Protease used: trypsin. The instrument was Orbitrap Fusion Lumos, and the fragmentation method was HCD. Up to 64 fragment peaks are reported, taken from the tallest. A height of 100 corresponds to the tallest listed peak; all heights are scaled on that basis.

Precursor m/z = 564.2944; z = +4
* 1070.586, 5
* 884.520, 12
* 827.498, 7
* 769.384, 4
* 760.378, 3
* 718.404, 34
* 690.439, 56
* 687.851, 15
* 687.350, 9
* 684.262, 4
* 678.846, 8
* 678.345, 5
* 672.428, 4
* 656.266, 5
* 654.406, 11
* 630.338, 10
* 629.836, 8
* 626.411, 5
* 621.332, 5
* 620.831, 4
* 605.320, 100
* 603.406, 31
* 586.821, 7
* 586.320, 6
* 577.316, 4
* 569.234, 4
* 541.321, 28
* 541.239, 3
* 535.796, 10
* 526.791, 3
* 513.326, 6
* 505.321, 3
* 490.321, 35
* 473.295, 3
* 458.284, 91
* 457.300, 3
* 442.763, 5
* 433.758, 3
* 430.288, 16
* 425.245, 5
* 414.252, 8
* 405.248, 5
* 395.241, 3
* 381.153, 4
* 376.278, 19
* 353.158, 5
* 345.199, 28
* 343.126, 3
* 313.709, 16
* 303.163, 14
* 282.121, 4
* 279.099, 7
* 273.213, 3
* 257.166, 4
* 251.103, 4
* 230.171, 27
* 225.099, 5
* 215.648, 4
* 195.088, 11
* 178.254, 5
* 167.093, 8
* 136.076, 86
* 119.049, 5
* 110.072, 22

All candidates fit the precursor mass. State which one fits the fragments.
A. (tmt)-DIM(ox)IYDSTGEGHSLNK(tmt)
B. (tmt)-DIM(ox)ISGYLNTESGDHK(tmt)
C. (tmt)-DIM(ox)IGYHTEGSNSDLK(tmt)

Choice A ((tmt)-DIM(ox)IYDSTGEGHSLNK(tmt)). Match counts for b and y ions: 17 for A, 7 for B and 5 for C.

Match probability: 99%
Fragment ions: 110.072: immonium H; 136.076: immonium Y; 167.093: int GH-28; 195.088: int GH; 225.099: int HS; 230.171: tag ion; 251.103: int YD-28; 279.099: int YD; 282.121: int GHS; 345.199: b1; 376.278: y1; 381.153: int GEGH; 405.248: y5-18^2; 414.252: y5^2; 430.288: a2; 433.758: y6-18^2; 442.763: y6^2; 458.284: b2; 473.295: y2-17; 490.321: y2; 526.791: y8-18^2; 535.796: y8^2; 541.321: b3-64; 586.320: y9^2; 586.821: y9^2 M+1; 603.406: y3; 605.320: b3; 620.831: y10-18^2; 621.332: y10-18^2 M+1; 629.836: y10^2; 630.338: y10^2 M+1; 654.406: b4-64; 672.428: y4-18; 678.345: y11-18^2; 678.846: y11-18^2 M+1; 687.350: y11^2; 687.851: y11^2 M+1; 690.439: y4; 718.404: b4; 827.498: y5; 884.520: y6; 1070.586: y8